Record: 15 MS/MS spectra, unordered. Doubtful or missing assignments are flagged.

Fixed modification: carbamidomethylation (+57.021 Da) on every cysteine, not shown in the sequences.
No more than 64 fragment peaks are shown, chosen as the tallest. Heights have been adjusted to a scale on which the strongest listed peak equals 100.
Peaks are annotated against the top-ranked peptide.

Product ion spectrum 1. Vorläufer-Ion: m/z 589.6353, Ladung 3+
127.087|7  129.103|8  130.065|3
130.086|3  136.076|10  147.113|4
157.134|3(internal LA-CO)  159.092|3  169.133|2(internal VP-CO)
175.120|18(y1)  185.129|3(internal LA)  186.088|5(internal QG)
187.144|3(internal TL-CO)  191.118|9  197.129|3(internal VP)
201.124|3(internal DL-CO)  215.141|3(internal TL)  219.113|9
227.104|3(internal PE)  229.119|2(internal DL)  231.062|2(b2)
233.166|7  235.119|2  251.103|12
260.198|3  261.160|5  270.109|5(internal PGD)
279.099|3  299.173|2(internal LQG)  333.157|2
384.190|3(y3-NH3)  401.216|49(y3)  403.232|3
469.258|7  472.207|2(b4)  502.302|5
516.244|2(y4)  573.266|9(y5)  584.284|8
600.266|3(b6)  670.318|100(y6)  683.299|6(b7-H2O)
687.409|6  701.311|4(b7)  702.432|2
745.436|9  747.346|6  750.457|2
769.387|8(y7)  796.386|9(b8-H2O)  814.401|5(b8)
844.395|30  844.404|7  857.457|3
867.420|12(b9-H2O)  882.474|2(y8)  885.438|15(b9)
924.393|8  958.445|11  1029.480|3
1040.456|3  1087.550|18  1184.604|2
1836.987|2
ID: N(deam)DLQGATLAIVPGDPER - 99%
Explained intensity: 56%; Precursor neutral mass: 1765.884 Da; Residues the ladder does not order: N1-D2, L3-Q4, G5-A6, P15-E16

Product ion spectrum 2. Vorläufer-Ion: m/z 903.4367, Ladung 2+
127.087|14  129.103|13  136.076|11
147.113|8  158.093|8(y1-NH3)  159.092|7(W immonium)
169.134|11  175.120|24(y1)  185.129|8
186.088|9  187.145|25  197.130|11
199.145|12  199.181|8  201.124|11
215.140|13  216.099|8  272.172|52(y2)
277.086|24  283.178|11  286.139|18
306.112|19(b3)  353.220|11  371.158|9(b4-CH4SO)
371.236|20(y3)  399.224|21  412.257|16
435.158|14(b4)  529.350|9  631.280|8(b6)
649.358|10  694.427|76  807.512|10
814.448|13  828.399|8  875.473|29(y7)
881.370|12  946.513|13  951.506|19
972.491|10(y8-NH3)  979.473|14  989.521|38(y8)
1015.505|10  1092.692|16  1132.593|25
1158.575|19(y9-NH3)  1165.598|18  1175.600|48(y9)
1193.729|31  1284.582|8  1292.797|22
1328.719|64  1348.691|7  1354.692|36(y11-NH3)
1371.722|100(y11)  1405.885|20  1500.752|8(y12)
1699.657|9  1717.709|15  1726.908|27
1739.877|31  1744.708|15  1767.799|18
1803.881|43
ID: SAM(ox)EPVWNGK(carb)EFVPR - 85% / something else - 15%
Explained intensity: 35%; Precursor neutral mass: 1804.859 Da; Residues the ladder does not order: S1-M3, P5-V6, G9-F12

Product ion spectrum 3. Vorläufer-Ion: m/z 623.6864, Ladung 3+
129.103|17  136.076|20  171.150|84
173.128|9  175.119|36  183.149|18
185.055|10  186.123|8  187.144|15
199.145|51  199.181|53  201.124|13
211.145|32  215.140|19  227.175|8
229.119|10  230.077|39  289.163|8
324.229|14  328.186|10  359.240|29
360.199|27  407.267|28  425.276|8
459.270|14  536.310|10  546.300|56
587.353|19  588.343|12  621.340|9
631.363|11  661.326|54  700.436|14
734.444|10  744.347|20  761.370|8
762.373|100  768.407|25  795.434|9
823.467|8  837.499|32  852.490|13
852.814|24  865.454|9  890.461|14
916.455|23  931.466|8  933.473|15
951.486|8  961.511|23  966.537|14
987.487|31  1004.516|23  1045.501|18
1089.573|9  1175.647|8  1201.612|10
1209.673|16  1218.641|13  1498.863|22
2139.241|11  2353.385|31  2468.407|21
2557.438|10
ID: none found
Precursor neutral mass: 1868.037 Da

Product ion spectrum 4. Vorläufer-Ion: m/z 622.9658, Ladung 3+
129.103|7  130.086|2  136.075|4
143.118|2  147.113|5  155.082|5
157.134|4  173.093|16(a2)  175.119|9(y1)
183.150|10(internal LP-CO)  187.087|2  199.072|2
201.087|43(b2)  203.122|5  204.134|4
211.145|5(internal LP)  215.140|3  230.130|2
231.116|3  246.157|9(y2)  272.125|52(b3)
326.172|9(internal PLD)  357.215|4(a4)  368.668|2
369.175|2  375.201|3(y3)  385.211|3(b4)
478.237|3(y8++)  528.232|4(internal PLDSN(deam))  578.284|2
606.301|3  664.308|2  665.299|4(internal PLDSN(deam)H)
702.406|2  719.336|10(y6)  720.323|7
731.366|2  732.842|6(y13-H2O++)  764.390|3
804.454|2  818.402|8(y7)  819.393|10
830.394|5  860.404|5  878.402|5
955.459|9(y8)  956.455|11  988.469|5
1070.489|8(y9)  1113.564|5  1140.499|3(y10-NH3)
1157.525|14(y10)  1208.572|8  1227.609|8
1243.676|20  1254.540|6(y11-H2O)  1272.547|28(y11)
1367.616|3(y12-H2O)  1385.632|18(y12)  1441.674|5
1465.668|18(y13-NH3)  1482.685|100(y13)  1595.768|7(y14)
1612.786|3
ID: AEALPLDSN(deam)HVNTEEAR - 90% / AEALPLDSNHVN(deam)TEEAR - 5%
Explained intensity: 71%; Precursor neutral mass: 1865.876 Da; Residues the ladder does not order: A1-E2, N12-E14

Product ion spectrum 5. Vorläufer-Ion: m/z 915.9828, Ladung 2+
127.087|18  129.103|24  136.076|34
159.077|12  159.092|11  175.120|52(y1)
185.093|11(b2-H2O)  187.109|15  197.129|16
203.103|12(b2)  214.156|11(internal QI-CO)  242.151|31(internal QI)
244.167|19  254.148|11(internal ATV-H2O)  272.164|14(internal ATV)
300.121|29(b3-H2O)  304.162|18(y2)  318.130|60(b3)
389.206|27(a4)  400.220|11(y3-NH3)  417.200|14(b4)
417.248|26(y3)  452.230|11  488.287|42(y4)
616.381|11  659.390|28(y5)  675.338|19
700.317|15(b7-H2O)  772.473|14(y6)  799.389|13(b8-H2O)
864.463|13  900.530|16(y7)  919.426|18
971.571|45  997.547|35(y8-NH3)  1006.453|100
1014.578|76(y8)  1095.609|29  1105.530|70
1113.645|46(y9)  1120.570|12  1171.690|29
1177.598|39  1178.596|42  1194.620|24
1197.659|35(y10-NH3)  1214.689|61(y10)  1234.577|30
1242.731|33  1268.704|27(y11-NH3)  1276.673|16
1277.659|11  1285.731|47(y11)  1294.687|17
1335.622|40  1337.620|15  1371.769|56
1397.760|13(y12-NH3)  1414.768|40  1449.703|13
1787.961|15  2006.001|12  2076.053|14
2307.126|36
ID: TTDVEATVNQIK(carb)ALER - 90%
Explained intensity: 45%; Species: Enterobacter cloacae; Precursor neutral mass: 1829.951 Da; Residues the ladder does not order: none

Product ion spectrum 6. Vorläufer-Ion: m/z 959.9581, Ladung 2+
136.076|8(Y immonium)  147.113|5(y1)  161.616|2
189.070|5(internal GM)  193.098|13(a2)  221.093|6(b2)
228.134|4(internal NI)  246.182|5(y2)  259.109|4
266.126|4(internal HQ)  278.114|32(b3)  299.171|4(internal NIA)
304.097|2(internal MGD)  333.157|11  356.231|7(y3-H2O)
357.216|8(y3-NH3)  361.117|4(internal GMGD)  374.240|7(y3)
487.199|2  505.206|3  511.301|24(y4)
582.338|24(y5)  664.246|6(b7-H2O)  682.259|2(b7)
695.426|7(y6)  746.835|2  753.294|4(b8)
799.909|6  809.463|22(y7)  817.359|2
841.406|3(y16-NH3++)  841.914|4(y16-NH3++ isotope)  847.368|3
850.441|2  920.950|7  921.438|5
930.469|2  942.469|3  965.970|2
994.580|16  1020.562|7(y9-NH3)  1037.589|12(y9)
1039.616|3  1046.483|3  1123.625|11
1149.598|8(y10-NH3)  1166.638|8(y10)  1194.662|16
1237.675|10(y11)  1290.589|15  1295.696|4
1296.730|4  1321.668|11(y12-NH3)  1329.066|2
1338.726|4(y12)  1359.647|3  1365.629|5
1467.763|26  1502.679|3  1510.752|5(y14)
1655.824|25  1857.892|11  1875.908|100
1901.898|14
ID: GYGMGDTAEGK(carb)NIAHQVK - 90%
Explained intensity: 46%; Species: Enterobacter cloacae; Precursor neutral mass: 1917.902 Da; Residues the ladder does not order: G1-Y2, G5-D6, G10-K11

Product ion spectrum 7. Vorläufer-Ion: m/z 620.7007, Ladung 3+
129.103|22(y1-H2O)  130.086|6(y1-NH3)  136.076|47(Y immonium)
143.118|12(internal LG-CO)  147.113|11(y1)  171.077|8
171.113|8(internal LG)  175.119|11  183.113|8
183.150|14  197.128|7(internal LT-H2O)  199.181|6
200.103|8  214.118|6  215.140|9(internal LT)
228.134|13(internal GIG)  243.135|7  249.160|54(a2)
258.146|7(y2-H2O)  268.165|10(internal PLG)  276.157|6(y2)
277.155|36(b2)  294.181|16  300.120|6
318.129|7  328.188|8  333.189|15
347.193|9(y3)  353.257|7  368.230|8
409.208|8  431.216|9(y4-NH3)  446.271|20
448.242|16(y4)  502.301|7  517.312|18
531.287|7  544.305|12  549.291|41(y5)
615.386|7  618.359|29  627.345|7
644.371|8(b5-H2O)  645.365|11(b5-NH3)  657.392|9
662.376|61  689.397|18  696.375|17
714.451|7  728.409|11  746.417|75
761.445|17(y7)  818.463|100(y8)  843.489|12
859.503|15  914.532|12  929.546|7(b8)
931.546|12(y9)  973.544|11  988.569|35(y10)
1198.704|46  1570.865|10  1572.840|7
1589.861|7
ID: LYLTK(carb)PLGIGVLTTAEK - 90%
Explained intensity: 48%; Species: Enterobacter cloacae; Precursor neutral mass: 1859.080 Da; Residues the ladder does not order: L1-Y2, L3-L7, V11-L12

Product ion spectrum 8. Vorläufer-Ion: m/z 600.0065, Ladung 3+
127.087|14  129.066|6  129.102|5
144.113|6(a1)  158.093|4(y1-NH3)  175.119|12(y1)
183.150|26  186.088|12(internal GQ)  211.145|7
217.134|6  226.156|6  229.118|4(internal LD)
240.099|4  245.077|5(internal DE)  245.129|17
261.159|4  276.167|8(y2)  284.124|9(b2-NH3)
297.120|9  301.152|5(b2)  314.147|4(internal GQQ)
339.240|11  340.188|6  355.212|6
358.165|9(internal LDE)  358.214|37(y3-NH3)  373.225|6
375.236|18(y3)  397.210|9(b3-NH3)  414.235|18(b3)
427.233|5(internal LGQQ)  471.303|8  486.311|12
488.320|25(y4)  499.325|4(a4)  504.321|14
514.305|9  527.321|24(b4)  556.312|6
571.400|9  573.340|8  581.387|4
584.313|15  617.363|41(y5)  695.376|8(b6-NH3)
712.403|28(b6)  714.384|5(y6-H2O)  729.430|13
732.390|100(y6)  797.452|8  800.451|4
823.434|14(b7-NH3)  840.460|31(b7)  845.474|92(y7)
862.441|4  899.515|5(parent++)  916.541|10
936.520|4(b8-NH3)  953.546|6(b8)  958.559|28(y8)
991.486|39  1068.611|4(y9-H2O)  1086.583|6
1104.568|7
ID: (carb)-KELLGQQLLDEIVTR - 60% / K(carb)ELLGQQLLDEIVTR - 25% / something else - 15%
Precursor neutral mass: 1796.998 Da

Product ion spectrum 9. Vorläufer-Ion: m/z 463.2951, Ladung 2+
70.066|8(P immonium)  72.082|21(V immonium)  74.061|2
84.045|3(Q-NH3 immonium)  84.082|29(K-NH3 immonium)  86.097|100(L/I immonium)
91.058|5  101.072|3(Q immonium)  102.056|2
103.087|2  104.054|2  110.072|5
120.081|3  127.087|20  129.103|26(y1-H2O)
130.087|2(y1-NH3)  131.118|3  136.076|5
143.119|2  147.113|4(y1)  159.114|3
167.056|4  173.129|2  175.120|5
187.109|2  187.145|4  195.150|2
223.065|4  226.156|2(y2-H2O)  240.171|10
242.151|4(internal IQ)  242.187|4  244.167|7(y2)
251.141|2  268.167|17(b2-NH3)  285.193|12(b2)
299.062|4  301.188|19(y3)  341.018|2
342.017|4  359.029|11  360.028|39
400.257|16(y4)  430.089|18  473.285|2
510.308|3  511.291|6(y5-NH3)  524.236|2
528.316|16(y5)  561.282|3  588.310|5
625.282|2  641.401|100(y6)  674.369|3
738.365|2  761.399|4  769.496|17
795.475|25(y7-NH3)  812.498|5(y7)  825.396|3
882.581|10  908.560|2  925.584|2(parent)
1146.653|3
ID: LK(carb)IQVGPK - 90%
Explained intensity: 65%; Precursor neutral mass: 924.576 Da; Residues the ladder does not order: none

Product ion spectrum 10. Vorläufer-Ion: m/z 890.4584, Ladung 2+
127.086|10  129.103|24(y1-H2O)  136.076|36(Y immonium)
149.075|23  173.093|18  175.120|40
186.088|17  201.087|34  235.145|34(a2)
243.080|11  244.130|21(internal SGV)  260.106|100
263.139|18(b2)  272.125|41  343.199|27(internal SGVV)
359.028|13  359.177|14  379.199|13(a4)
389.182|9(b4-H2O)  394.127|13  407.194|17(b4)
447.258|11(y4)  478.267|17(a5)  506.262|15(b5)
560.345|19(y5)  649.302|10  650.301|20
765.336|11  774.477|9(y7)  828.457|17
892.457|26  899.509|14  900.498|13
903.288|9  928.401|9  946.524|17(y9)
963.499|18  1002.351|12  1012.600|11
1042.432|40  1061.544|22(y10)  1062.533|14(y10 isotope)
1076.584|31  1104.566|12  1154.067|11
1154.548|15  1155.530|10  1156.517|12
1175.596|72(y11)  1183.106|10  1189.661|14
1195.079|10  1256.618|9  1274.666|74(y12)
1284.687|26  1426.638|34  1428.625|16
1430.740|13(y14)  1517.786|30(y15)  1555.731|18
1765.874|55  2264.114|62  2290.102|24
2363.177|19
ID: VYSGVVNS(fo)GDTILNSVK - 90%
Explained intensity: 35%; Precursor neutral mass: 1778.902 Da; Residues the ladder does not order: V1-Y2, G9-D10, T11-I12, N14-K17

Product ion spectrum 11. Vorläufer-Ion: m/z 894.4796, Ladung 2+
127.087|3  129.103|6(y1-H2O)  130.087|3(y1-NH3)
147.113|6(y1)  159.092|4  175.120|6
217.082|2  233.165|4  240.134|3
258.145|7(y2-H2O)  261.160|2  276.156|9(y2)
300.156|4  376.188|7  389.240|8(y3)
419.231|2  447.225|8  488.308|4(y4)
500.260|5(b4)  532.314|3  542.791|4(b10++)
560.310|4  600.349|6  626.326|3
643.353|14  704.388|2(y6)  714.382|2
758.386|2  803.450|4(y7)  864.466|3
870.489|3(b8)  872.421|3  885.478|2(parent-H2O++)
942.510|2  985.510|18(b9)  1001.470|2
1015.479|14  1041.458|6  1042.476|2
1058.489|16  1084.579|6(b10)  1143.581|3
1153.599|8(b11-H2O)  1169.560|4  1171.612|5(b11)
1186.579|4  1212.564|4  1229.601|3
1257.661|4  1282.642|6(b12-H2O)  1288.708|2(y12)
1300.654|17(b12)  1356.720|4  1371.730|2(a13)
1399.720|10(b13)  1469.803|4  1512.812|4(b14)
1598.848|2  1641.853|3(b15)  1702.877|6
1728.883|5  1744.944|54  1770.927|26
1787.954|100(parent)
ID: RGK(carb)DLGSLDVSEVIEK - 85% / something else - 15%
Explained intensity: 50%; Precursor neutral mass: 1786.945 Da; Residues the ladder does not order: R1-D4, L5-L8

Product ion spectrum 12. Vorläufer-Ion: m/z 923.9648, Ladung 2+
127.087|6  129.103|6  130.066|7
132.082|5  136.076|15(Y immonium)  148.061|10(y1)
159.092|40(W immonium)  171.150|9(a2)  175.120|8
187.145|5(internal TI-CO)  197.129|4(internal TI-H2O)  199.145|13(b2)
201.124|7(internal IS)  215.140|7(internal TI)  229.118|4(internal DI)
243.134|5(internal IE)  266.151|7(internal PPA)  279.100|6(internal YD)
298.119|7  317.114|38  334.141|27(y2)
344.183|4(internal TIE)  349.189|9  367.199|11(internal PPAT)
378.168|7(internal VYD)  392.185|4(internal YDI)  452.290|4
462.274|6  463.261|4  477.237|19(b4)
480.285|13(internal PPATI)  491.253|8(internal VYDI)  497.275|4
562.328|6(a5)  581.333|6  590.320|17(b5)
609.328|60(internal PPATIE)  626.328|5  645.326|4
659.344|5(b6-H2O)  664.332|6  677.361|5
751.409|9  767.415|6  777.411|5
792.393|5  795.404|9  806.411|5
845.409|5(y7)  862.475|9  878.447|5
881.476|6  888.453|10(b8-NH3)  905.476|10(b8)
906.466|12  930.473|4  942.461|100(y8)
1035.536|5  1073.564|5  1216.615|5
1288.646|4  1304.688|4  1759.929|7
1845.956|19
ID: VVYDISGK(carb)PPATIEWE - 90%
Explained intensity: 63%; Precursor neutral mass: 1845.915 Da; Residues the ladder does not order: Y3-D4, S6-K8, P10-E14

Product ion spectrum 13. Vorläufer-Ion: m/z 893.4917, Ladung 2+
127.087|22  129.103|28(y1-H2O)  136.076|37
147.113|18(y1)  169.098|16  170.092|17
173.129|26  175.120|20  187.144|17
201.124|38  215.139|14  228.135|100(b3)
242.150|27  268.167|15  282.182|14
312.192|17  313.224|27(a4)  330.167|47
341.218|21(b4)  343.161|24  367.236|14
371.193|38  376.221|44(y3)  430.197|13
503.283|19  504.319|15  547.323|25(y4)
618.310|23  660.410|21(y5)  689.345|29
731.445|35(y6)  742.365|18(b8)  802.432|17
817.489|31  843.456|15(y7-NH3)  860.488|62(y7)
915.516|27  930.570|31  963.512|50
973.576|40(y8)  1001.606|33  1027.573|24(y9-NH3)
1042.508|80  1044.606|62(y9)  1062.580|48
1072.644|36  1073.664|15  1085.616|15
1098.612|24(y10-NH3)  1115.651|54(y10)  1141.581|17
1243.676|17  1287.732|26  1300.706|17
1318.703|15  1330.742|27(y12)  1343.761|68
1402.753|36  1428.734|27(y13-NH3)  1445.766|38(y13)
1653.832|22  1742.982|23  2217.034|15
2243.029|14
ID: GGLIDSQAAIEALK(carb)TQK - 90%
Explained intensity: 38%; Precursor neutral mass: 1784.969 Da; Residues the ladder does not order: G1-L3, S6-Q7, T15-Q16

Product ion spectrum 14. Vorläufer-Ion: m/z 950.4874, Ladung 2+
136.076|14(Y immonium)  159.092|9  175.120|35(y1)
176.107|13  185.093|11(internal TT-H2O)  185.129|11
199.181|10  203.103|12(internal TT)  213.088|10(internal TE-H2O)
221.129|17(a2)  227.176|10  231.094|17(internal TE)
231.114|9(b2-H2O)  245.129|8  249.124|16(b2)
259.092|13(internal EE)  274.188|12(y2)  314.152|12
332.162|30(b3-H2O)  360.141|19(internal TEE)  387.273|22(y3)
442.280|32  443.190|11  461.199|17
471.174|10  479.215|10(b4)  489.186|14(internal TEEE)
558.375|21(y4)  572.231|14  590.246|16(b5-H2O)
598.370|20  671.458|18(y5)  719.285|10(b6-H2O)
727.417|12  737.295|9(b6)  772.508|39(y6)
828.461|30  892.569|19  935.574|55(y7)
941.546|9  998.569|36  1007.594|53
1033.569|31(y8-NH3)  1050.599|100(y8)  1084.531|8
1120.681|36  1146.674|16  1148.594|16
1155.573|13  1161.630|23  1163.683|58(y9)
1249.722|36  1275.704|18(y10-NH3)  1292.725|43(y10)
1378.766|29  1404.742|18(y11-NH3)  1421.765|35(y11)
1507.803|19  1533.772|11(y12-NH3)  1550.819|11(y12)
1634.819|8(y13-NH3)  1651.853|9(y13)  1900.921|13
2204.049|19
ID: FTTEEEIDYTIK(carb)LVR - 90%
Explained intensity: 58%; Species: Enterobacter cloacae; Precursor neutral mass: 1898.960 Da; Residues the ladder does not order: F1-T2

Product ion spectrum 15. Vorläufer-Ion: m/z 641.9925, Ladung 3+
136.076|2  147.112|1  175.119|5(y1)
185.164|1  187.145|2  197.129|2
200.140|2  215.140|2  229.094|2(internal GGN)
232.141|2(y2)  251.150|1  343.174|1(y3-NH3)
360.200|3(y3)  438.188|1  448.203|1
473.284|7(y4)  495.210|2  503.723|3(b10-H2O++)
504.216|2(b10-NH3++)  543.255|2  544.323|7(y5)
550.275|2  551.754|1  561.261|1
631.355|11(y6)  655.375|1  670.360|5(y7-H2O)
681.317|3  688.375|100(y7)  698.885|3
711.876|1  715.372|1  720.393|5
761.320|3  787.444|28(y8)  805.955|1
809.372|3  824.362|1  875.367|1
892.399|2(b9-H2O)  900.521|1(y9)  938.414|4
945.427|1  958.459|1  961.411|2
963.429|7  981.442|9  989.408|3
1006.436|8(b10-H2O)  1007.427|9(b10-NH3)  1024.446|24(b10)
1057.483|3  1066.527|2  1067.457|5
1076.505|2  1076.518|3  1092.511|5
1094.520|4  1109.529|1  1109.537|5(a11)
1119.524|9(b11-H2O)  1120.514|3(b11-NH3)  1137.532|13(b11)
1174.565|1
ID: EAK(carb)THGEGGNLVGSALQGR - 90%
Explained intensity: 71%; Species: Enterobacter cloacae; Precursor neutral mass: 1922.956 Da; Residues the ladder does not order: E1-N10

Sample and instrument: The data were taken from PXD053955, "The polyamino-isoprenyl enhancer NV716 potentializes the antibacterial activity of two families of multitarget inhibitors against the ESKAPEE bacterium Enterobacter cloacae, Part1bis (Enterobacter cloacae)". The sample derives from Enterobacter cloacae. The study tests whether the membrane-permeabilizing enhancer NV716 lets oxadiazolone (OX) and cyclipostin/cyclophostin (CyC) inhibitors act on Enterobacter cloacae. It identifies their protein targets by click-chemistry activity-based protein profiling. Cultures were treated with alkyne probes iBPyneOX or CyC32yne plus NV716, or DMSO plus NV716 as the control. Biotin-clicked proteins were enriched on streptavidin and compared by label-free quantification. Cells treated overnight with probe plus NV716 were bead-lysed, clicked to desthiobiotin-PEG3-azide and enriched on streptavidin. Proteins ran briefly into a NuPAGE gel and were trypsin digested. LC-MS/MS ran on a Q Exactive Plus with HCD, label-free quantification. Cleavage enzyme: trypsin. MS used: Q Exactive Plus. Fragment m/z values are singly charged equivalents where a charge could be assigned, and as recorded otherwise.